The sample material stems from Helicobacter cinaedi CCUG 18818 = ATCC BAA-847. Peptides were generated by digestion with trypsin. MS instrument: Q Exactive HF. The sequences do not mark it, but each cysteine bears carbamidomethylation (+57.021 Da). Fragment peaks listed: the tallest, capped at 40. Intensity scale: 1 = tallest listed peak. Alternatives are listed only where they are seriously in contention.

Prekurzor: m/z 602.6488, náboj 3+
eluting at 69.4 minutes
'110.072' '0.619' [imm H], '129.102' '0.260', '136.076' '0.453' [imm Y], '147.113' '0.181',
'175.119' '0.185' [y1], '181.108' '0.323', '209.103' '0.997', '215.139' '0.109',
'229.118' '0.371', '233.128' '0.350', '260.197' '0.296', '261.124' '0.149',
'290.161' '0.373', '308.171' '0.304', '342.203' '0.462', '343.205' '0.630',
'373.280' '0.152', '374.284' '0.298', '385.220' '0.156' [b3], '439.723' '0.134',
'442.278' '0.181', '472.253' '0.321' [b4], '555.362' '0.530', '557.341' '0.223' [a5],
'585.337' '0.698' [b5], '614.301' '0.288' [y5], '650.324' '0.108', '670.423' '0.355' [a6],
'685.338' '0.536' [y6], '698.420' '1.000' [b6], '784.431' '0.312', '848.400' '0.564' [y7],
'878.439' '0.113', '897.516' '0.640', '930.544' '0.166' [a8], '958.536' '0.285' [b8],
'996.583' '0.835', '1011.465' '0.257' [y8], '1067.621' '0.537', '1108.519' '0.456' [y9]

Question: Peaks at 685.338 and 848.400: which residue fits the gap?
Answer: Gap: 163.062 | Match: tyrosine (Y) | Residue mass: 163.063

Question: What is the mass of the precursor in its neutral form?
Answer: M = (m/z − 1.00728) × 3 = 1804.925 Da.

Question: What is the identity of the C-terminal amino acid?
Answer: Arginine (R)

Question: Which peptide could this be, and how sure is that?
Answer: {"RIDSILPYYANTHSR": 0.99}
Likely interfering peptide: HAVINDLPLGR [z=2] - b2 209.10, b3 308.17, y4 442.28, y5 555.36, b6 650.32, y7 784.43, y8 897.52, y9 996.58, y10 1067.62